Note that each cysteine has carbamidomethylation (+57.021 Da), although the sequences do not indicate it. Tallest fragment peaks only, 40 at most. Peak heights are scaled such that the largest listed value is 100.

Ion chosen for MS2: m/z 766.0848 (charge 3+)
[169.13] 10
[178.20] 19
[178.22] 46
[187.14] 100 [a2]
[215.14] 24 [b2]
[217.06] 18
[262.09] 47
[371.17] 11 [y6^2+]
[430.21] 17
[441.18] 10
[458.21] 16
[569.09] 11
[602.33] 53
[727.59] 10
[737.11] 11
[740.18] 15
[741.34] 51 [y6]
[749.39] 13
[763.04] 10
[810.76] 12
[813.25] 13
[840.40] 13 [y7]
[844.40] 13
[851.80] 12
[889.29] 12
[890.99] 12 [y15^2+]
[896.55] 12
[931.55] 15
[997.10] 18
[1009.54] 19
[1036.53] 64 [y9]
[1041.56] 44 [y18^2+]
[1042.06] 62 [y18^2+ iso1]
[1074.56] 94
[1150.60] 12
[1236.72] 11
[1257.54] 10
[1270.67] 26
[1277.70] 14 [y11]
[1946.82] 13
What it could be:
* TLSDVLQYVKLPVVPHAECK	highly likely
Elemental formula: C104H170N26O30S; Precursor mass error: +1.3 ppm; Share of listed intensity explained: 40%; Cleavages seen: 6 of 19; Observed mass: 2295.233 Da; Order not fixed by the main ion series: T1-L2, S3-V5, L6-V9, K10-L11, P12-V13, P15-K20

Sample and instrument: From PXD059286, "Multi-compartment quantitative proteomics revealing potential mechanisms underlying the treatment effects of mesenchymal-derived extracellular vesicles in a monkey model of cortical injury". Sample source (organism): Macaca mulatta. Proteolytic enzyme: trypsin. Setup: Orbitrap Fusion Lumos, HCD.